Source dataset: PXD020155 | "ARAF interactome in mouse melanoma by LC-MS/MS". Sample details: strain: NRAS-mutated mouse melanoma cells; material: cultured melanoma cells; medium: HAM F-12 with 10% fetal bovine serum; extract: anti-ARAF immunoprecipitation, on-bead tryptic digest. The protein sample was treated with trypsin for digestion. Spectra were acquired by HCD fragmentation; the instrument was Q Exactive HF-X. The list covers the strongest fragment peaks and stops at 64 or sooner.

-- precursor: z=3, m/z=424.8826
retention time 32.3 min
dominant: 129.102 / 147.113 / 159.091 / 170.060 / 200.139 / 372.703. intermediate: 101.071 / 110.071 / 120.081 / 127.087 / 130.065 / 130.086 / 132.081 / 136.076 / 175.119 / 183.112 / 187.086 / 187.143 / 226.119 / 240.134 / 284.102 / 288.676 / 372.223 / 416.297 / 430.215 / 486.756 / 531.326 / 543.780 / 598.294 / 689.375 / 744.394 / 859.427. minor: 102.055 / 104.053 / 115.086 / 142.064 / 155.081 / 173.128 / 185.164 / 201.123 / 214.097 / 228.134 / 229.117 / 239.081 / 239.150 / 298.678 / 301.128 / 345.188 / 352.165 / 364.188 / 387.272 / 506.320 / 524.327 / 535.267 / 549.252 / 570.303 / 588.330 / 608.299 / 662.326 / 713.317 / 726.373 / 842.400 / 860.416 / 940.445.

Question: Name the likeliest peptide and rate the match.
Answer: WNLDSREPQK - high

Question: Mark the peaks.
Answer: 159.09 -> immonium W, 129.10 -> y(1)-H2O, 372.70 -> y(6)^2+, 147.11 -> y(1), 543.78 -> y(9)^2+, 130.09 -> y(1)-NH3, 284.10 -> b(2)-NH3, 859.43 -> y(7), 430.22 -> y(7)^2+, 486.76 -> y(8)^2+, 372.22 -> y(3), 101.07 -> immonium Q, 744.39 -> y(6), 102.06 -> immonium E, 535.27 -> y(9)-NH3^2+, 842.40 -> y(7)-NH3, 301.13 -> b(2), 364.19 -> y(6)-NH3^2+

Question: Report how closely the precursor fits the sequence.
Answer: Theoretical m/z 424.8826; mass error +0.1 ppm.

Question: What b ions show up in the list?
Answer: b2.

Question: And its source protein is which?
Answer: Phostensin (Ppp1r18, Q8BQ30), residues 241 to 250.

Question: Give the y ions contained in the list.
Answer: y1, y3, y6, y7, y8 and y9.